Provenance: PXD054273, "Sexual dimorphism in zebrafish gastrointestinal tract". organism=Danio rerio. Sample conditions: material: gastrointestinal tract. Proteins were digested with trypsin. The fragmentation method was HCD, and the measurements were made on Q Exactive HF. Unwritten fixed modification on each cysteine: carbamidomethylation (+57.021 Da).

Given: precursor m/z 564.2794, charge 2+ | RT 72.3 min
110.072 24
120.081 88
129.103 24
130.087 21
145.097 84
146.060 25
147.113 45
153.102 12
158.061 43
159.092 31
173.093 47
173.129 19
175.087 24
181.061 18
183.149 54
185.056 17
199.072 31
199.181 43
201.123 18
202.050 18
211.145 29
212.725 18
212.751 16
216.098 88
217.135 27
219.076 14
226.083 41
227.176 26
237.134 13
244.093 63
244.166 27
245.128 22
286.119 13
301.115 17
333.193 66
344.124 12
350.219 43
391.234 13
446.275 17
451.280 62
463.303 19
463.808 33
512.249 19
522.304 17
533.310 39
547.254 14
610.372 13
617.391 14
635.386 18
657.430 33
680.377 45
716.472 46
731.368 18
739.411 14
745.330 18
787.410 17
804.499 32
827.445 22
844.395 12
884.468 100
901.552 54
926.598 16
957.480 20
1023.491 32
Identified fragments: 120.08 [immonium F] | 129.10 [y1-H2O] | 130.09 [y1-NH3] | 147.11 [y1] | 159.09 [immonium W] | 216.10 [a2] | 226.08 [b2-H2O] | 244.09 [b2] | 301.12 [b3] | 333.19 [y2] | 446.28 [y3] | 533.31 [y4] | 680.38 [y5] | 827.45 [y6] | 884.47 [y7]
Peptide: NEGFFSLWK
Certainty: high, 99%
Mods: none; Formula: C55H74N12O14; Calculated mass: 1126.5447 Da; Precursor mass error: -0.4 ppm; Intensity explained: 36%; Backbone bonds with an ion: 7 of 8; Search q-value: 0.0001; Protein: Mitochondrial 2-oxoglutarate/malate carrier protein (slc25a11, Q6IQ89); Taxon: Danio rerio; Measured neutral mass: 1126.544 Da